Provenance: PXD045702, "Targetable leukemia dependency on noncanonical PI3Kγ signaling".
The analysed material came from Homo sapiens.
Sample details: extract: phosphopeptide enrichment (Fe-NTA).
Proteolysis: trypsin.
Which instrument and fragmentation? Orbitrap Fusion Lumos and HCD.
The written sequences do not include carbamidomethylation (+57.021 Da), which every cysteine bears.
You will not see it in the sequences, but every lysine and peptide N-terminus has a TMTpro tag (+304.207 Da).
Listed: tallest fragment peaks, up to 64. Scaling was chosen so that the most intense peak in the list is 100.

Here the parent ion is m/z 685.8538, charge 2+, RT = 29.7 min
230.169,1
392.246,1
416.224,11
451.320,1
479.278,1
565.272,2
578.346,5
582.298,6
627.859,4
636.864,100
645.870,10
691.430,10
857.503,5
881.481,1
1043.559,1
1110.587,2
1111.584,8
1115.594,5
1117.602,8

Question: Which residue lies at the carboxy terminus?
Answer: Arginine (R).

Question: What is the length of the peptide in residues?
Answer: The peptide has 10 residues.

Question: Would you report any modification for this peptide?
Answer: Affirmative: phosphorylation on S6.

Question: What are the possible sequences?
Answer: SSVLPS[Phospho]PSGR (prob. 99%)

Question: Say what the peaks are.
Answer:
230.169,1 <none>
392.246,1 <b1>
416.224,11 <y4>
451.320,1 <none>
479.278,1 <b2>
565.272,2 <none>
578.346,5 <b3>
582.298,6 <y6-H3PO4>
627.859,4 <none>
636.864,100 <parent-H3PO4^2>
645.870,10 <none>
691.430,10 <b4>
857.503,5 <b6-H3PO4>
881.481,1 <y9-H3PO4>
1043.559,1 <none>
1110.587,2 <none>
1111.584,8 <none>
1115.594,5 <none>
1117.602,8 <none>

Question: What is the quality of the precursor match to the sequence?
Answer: From the calculated m/z, 685.8536, an error of +0.2 ppm follows.

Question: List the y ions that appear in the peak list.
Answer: y4.

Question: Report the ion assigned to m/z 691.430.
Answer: Ion b4 is the peak at m/z 691.430: the first 4 residues (SSVL), charge 1+.